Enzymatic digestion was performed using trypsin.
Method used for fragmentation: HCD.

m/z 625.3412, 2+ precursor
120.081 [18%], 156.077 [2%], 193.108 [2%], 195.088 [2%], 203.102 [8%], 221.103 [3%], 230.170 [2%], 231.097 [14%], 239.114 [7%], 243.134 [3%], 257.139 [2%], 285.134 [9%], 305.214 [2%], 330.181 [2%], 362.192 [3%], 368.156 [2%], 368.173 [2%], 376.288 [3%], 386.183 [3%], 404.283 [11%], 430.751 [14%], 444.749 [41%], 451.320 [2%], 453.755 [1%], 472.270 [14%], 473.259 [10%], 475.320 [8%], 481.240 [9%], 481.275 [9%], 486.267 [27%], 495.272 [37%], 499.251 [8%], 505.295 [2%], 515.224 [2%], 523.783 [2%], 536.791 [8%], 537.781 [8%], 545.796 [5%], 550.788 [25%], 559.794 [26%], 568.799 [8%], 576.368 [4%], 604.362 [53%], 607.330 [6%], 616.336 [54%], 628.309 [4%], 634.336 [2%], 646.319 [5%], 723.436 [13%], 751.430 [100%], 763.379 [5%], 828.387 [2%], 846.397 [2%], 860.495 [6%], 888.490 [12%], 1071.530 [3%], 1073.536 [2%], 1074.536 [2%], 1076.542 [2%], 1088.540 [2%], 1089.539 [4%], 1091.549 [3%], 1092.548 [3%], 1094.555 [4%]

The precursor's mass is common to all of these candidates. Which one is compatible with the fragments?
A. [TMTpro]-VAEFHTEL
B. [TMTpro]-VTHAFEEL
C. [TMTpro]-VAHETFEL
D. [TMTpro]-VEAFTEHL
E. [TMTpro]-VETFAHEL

A; [TMTpro]-VAEFHTEL. Matches among the b and y ions: 12 for A, 6 for B, 5 for C, 7 for D and 4 for E.

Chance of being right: 99%
Explained peaks: F immonium 120.081, TE-28 internal 203.102, HT-18 internal 221.103, TE internal 231.097, HT internal 239.114, y2-18 243.134, FH-28 internal 257.139, FH internal 285.134, cleaved tag 305.214, y3 362.192, HTE internal 368.156, FHT-18 internal 368.173, a1 376.288, FHT internal 386.183, b1 404.283, b5^2+ 444.749, b2 475.320, y4-18 481.240, b6-18^2+ 486.267, b6^2+ 495.272, y4 499.251, EFHT internal 515.224, b7-18^2+ 550.788, b7^2+ 559.794, a3 576.368, b3 604.362, parent-18^2+ 616.336, y5-18 628.309, y5 646.319, a4 723.436, b4 751.430, y7-18 828.387, y7 846.397, a5 860.495, b5 888.490